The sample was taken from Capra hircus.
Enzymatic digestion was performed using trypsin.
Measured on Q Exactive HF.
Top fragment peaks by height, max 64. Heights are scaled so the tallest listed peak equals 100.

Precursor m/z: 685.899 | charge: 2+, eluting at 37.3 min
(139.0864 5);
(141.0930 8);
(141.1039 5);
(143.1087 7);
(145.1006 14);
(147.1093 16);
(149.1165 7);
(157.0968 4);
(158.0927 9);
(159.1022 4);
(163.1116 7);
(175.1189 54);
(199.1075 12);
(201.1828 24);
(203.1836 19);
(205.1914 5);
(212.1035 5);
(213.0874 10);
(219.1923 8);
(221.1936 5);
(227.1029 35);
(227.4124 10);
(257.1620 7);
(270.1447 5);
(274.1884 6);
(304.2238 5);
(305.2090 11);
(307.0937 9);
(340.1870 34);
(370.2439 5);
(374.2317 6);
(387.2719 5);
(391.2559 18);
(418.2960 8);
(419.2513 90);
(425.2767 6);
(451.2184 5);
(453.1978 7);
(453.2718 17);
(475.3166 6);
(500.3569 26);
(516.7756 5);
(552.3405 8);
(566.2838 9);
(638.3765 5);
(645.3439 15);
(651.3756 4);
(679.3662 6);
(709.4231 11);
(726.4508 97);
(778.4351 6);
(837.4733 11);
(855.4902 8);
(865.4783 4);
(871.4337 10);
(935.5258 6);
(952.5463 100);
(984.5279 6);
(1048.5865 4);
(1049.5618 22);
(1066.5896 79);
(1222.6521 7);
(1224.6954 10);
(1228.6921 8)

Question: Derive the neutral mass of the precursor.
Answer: A neutral mass of 1369.783 Da follows from (m/z − 1.00728) × 2.

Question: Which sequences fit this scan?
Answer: [+304.2054]-NPEPELLVR (secure)

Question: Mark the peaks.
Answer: 158.0927 = y1-NH3, 175.1189 = y1, 199.1075 = PE-CO internal, 227.1029 = PE internal, 257.1620 = y2-NH3, 274.1884 = y2, 340.1870 = PEL internal, 370.2439 = y3-NH3, 387.2719 = y3, 391.2559 = a1, 419.2513 = b1, 453.1978 = PEPE internal, 453.2718 = PELL internal, 500.3569 = y4, 552.3405 = PELLV internal, 566.2838 = PEPEL internal, 645.3439 = b3, 679.3662 = PEPELL internal, 709.4231 = y6-NH3, 726.4508 = y6, 837.4733 = y7-H2O, 855.4902 = y7, 871.4337 = b5, 935.5258 = y8-NH3, 952.5463 = y8, 984.5279 = b6